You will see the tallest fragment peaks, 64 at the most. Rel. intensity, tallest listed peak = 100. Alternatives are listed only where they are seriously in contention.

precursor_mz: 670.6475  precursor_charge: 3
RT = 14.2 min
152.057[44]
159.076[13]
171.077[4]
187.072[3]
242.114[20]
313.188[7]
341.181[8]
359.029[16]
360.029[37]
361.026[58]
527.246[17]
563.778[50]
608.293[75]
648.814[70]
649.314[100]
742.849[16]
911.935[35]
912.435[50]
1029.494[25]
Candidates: no peptide assigned
Neutral mass: 2008.921 Da

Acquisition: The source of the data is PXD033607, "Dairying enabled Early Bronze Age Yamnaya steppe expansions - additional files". The digest was prepared with trypsin. Note that the instrument was Q Exactive HF.